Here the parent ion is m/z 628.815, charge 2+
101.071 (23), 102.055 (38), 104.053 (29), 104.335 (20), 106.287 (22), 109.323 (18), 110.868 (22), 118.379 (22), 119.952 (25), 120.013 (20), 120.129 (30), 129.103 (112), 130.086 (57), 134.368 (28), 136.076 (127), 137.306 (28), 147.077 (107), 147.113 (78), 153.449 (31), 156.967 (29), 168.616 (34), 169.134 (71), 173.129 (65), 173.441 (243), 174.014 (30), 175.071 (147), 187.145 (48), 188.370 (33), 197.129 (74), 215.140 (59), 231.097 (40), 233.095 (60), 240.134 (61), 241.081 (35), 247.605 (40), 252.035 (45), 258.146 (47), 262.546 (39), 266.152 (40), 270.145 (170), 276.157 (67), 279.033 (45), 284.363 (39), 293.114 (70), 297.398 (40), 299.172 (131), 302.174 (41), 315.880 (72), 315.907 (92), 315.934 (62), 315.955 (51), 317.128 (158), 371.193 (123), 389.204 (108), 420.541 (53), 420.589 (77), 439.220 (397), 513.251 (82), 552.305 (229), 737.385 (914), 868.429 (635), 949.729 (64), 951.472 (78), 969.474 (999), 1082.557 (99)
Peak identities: 101.07 is Q immonium; 102.06 is E immonium; 104.05 is M immonium; 129.10 is y1-H2O; 130.09 is y1-NH3; 136.08 is Y immonium; 147.08 is a2; 147.11 is y1; 175.07 is b2; 187.15 is int(LT-CO); 197.13 is int(LT-H2O); 215.14 is int(LT); 233.10 is int(TM); 258.15 is y2-H2O; 270.15 is b3-H2O; 276.16 is y2; 293.11 is int(YE); 299.17 is int(GQL); 302.17 is int(SLT); 317.13 is int(MGQ); 371.19 is b4-H2O; 389.20 is b4; 439.22 is y3; 552.31 is y4; 737.39 is y6; 868.43 is y7; 969.47 is y8; 1082.56 is y9
Call: SSLTMGQLYEK [secure]
PTMs: none
Calculated mass: 1255.6118 Da
Protein: Gamma-aminobutyric acid receptor-associated protein-like 2 (GABARAPL2, P60520)
Residues: 87-97
Observed mass: 1255.615 Da
Order not fixed by the main ion series: G6-Q7

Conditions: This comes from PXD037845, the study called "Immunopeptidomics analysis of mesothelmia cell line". Source species: Homo sapiens. No protease digestion was performed before the peptides were measured. Spectra were acquired on Orbitrap Fusion.